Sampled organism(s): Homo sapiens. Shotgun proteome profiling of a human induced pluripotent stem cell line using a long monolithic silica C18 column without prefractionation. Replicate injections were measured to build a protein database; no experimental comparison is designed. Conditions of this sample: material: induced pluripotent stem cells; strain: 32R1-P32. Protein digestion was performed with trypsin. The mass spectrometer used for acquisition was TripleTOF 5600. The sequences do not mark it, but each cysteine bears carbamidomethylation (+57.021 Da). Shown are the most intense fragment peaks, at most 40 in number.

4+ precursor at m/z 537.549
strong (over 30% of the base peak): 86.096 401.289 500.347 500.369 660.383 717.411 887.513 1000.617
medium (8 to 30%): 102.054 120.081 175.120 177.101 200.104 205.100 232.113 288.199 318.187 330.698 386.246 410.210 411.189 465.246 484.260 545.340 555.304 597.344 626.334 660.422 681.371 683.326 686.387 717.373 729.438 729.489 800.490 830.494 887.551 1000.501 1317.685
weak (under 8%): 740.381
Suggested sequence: GFLFGPSLAQELGLGCVLIR
Match confidence: almost certain
PTMs: only the fixed ones; Matched intensity: 62%; Backbone bonds with an ion: 11 of 19; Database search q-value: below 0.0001; Protein: Adenine phosphoribosyltransferase (APRT, P07741); Protein positions: 68-87; Species: Homo sapiens; Precursor neutral mass: 2146.167 Da
Peaks accounted for: {"175.120": "y1", "288.199": "y2", "401.289": "y3", "500.347": "y4", "660.383": "y5", "330.698": "y5 2+", "717.411": "y6", "830.494": "y7", "887.513": "y8", "205.100": "b2", "318.187": "b3", "465.246": "b4", "1317.685": "b13", "177.101": "a2", "200.104": "internal AQ", "86.096": "immonium L/I", "102.054": "immonium E", "120.081": "immonium F"}